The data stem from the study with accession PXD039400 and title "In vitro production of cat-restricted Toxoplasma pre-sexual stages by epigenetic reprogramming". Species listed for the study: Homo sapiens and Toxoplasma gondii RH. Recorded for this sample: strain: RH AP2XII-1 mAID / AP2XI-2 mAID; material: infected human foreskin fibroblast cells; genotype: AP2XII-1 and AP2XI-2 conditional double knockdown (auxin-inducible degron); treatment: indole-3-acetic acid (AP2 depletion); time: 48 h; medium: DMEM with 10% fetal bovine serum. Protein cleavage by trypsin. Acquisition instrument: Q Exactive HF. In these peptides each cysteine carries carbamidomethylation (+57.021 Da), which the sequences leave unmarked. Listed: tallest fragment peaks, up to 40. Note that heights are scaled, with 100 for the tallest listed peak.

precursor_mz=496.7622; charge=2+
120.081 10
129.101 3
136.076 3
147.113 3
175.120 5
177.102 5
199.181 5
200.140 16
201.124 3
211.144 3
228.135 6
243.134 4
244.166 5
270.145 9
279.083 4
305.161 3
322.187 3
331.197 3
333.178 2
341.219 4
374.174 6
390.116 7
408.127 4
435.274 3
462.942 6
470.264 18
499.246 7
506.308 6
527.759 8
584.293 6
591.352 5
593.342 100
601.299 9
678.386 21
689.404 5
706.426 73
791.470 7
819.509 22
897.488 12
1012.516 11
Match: NIIEMM[Oxidation]LI
Reliability: 85%
Competing matches: NIIEM[Oxidation]MLI, 5%
Mods: oxidation on M6; Calculated monoisotopic mass: 991.5082 Da; Explained intensity: 12%; Backbone bonds with an ion: 4 of 7; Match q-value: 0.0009
Identified fragments (top candidate):
  200.140 a2+
  228.135 b2+
  341.219 b3+
  470.264 b4+
  601.299 b5+
Likely interfering peptide: SSLISALFR (2+, m/z 497.29): y1+ 175.120, y2+ 322.187, y3+ 435.274, y4+ 506.308, y5+ 593.342, y6+ 706.426, y7+ 819.509